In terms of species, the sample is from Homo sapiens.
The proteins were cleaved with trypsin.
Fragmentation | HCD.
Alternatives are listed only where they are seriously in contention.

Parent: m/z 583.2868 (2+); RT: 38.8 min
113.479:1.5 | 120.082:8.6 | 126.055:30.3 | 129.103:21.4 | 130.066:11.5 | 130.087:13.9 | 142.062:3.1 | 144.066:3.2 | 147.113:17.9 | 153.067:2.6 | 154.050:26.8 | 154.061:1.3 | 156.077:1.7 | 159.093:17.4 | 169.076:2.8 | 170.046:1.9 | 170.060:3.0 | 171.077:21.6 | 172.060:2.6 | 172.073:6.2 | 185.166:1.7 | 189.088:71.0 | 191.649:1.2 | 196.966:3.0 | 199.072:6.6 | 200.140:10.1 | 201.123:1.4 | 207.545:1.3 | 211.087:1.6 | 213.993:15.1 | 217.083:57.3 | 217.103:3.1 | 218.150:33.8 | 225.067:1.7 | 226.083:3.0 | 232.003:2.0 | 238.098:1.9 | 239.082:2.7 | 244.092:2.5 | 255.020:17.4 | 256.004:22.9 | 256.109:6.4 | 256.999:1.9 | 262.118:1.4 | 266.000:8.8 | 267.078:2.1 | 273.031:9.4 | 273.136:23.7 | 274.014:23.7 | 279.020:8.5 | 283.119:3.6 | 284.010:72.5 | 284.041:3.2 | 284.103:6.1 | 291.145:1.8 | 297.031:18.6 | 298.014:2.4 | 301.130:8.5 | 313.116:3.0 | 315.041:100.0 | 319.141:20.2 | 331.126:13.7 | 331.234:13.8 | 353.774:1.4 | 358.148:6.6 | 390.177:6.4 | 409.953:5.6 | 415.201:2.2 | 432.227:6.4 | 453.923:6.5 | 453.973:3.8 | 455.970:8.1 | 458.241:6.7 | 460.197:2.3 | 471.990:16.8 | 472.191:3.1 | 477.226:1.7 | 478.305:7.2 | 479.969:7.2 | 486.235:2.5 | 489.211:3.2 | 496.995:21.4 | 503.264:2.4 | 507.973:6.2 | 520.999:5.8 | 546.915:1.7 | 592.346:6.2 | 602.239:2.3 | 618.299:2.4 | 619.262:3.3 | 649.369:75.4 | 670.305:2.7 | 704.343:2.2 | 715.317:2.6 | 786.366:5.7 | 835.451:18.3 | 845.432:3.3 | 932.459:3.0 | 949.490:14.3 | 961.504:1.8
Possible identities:
- SENWGNFIAK [near certain]
Modifications: none; Chemical formula: C53H76N14O16; Monoisotopic mass: 1164.5564 Da; Error: +2.3 ppm; Matched intensity: 40%; Organism: Homo sapiens
Peak annotations: 649.369 (y6), 189.088 (a2), 217.083 (b2), 218.150 (y2), 129.103 (y1-H2O), 319.141 (internal GNF), 835.451 (y7), 147.113 (y1), 159.093 (imm W), 949.490 (y8), 130.087 (y1-NH3), 331.234 (y3), 331.126 (b3), 200.140 (y2-H2O), 120.082 (imm F), 478.305 (y4), 199.072 (b2-H2O), 432.227 (internal GNFI), 592.346 (y5), 313.116 (b3-H2O), 932.459 (y8-NH3), 201.123 (y2-NH3)